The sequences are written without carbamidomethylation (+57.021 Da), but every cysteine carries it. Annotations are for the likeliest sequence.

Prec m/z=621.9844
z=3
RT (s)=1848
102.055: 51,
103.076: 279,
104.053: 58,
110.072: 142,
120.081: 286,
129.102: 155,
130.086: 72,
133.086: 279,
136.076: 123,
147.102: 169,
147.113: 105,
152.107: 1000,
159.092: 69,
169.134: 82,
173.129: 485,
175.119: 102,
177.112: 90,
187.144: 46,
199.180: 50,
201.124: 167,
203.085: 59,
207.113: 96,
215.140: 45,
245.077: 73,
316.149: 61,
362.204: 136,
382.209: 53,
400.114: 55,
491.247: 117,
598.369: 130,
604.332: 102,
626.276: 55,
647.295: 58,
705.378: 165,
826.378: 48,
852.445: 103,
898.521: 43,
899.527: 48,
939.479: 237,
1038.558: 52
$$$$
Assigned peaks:
  147.113 y1 +K
  362.204 y4 +SGA
  491.247 y5 +E
  604.332 y6 +I
  705.378 y7 +T
  852.445 y8 +F
  939.479 y9 +S
  201.124 b2 +SL
  316.149 b3 +D
  129.102 y1-H2O
  130.086 y1-NH3
  173.129 a2
  382.209 int GQK(cr)
  102.055 immonium E
  120.081 immonium F
Call: SLDEGQK(cr)VSFTIESGAK (0.99)
Modified residues: crotonylation on K7
Monoisotopic mass: 1862.9262 Da
Mass error: +2.8 ppm
Bond coverage: 9 of 16
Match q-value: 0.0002
From protein: Cold shock protein CspA (cspA, P0A9Y1)
Measured neutral mass: 1862.931 Da

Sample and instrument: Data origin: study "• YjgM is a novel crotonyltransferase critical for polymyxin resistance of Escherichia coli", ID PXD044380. Sample species: Escherichia coli. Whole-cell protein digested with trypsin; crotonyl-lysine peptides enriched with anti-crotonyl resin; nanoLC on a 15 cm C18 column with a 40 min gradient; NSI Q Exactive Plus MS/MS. Sample conditions: material: whole-cell protein; genotype: wild type; extract: crotonyl-lysine peptide enrichment. The proteins underwent trypsin digestion. The spectra were recorded with HCD fragmentation.